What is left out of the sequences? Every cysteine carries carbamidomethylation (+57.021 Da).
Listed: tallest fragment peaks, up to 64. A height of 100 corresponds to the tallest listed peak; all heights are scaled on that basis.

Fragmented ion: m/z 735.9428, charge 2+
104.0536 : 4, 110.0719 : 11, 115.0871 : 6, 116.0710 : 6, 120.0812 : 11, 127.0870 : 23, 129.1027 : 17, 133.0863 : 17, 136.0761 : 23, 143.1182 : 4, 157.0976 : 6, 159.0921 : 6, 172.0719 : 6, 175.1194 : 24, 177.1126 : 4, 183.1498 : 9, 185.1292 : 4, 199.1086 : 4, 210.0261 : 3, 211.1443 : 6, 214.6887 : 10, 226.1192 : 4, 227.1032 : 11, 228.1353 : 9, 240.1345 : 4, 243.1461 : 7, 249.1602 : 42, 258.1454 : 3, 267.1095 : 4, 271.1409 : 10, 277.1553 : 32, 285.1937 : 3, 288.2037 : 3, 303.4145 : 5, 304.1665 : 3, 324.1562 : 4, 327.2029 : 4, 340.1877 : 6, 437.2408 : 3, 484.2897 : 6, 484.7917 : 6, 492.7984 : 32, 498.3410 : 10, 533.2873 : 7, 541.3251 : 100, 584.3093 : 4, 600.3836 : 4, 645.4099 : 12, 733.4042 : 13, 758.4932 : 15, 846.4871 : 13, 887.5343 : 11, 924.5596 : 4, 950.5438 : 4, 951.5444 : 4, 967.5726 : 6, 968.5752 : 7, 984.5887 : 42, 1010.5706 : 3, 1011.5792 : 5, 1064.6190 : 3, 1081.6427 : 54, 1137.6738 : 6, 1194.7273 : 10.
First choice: YILPPEIFPILR [99%]
PTMs: none
Error: +4.4 ppm
Intensity explained: 65%
Bonds covered: 9 of 11
Protein's organism: Candidatus Nitrospira
Observed mass: 1469.871 Da
Order not fixed by the main ion series: Y1-I2, P9-I10
Explained peaks:
104.0536 : 4 <none>, 110.0719 : 11 <none>, 115.0871 : 6 <none>, 116.0710 : 6 <none>, 120.0812 : 11 <Imm-F>, 127.0870 : 23 <none>, 129.1027 : 17 <none>, 133.0863 : 17 <none>, 136.0761 : 23 <Imm-Y>, 143.1182 : 4 <none>, 157.0976 : 6 <none>, 159.0921 : 6 <none>, 172.0719 : 6 <none>, 175.1194 : 24 <y1>, 177.1126 : 4 <none>, 183.1498 : 9 <int(LP-CO)>, 185.1292 : 4 <none>, 199.1086 : 4 <int(PE-CO)>, 210.0261 : 3 <none>, 211.1443 : 6 <int(LP)>, 214.6887 : 10 <none>, 226.1192 : 4 <none>, 227.1032 : 11 <int(PE)>, 228.1353 : 9 <none>, 240.1345 : 4 <none>, 243.1461 : 7 <none>, 249.1602 : 42 <a2>, 258.1454 : 3 <none>, 267.1095 : 4 <none>, 271.1409 : 10 <none>, 277.1553 : 32 <b2>, 285.1937 : 3 <none>, 288.2037 : 3 <y2>, 303.4145 : 5 <none>, 304.1665 : 3 <none>, 324.1562 : 4 <int(PPE)>, 327.2029 : 4 <none>, 340.1877 : 6 <int(PEI)>, 437.2408 : 3 <int(LPPE)>, 484.2897 : 6 <y8-NH3(2+)>, 484.7917 : 6 <y8-NH3(2+)+i>, 492.7984 : 32 <y8(2+)>, 498.3410 : 10 <y4>, 533.2873 : 7 <none>, 541.3251 : 100 <y9(2+)>, 584.3093 : 4 <int(PPEIF)>, 600.3836 : 4 <none>, 645.4099 : 12 <y5>, 733.4042 : 13 <none>, 758.4932 : 15 <y6>, 846.4871 : 13 <none>, 887.5343 : 11 <y7>, 924.5596 : 4 <none>, 950.5438 : 4 <none>, 951.5444 : 4 <none>, 967.5726 : 6 <none>, 968.5752 : 7 <none>, 984.5887 : 42 <y8>, 1010.5706 : 3 <none>, 1011.5792 : 5 <none>, 1064.6190 : 3 <y9-NH3>, 1081.6427 : 54 <y9>, 1137.6738 : 6 <none>, 1194.7273 : 10 <y10>.

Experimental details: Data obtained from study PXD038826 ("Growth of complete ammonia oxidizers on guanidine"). Sample source (organism): Candidatus Nitrospira inopinata. Peptides were produced with trypsin as the protease. MS instrument: Q Exactive HF | fragmentation: HCD.